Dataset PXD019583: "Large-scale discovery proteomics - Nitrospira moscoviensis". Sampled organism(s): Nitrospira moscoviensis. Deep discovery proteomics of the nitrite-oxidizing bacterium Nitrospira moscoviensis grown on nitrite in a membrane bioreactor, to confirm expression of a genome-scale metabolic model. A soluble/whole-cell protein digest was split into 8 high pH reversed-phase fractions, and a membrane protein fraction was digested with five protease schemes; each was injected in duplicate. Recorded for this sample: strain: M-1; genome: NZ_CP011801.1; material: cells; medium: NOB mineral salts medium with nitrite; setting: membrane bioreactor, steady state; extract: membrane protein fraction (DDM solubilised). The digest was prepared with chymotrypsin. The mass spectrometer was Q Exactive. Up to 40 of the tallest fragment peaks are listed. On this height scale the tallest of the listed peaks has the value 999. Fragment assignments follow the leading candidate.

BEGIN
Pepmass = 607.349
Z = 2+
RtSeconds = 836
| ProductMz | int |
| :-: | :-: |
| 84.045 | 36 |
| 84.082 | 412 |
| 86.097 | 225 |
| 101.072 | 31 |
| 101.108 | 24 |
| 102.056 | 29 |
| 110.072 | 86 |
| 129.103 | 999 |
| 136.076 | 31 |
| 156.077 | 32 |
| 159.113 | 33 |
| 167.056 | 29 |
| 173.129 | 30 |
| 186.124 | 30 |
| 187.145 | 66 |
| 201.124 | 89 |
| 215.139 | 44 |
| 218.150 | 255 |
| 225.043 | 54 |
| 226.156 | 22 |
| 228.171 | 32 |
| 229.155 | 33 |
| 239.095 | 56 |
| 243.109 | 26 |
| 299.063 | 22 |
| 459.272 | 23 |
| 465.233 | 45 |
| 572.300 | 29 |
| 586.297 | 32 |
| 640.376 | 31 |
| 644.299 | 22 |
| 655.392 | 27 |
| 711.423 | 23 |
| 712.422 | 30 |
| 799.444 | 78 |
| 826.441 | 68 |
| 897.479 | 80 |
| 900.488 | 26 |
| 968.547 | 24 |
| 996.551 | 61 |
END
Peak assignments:
218.150: y2 +KA
186.124: b2 +KG
640.376: b6
711.423: b7 +A
826.441: b8 +D
897.479: b9 +A
996.551: b10 +V
201.124: y2-NH3
101.108: a1
84.045: imm. Q-NH3
84.082: imm. K-NH3
86.097: imm. L/I
101.072: imm. Q
Likeliest peptide: KGVNQLADAVKA (near certain, 99%)
Modified residues: none
Formula: C52H92N16O17
Calculated monoisotopic mass: 1212.6826 Da
Share of listed intensity explained: 41%
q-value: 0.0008
Organism: Nitrospira moscoviensis
Neutral mass: 1212.683 Da
Order not shown by the fragments: K1-G2, V3-L6, K11-A12